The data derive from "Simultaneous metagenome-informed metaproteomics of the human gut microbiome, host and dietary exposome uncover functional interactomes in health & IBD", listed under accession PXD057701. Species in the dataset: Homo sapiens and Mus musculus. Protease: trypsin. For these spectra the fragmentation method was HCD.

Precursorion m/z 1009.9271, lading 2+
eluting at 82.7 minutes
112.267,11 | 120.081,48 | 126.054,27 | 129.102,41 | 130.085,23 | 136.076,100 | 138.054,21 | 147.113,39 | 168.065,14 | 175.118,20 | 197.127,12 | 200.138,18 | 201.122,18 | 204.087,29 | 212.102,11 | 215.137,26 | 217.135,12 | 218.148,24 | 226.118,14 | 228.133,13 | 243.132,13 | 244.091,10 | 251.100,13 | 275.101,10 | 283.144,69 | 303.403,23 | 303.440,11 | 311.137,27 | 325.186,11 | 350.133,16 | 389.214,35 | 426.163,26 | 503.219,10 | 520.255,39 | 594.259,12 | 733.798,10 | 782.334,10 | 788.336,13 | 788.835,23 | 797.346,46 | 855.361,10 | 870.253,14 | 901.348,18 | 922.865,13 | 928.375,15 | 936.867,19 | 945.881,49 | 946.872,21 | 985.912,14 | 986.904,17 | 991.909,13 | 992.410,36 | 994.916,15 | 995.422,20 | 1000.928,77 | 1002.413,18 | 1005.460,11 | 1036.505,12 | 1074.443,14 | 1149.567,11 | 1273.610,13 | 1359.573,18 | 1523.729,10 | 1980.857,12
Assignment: YFDSFGDLSSASAIMGNAK, carrying a calcium ion in place of two protons (+37.947 Da) at an undetermined site
Confidence: 0.90
Precursor neutral mass: 2017.840 Da
Explained peaks: imm F 120.081, y1-H2O+ 129.102, y1-NH3+ 130.085, imm Y 136.076, y1+ 147.113, y2-H2O+ 200.138, y2-NH3+ 201.122, y2+ 218.148, a2+ 283.144, b2+ 311.137, int(FDS) 350.133, y4+ 389.214, b3+ 426.163, y5-NH3+ 503.219, y5+ 520.255, y16-H2O++ 788.336, y16-NH3++ 788.835, y16++ 797.346, b7+ 870.253, y18++ 928.375, prec-H2O++ 1000.928, y11+ 1036.505, y12+ 1149.567, y14+ 1359.573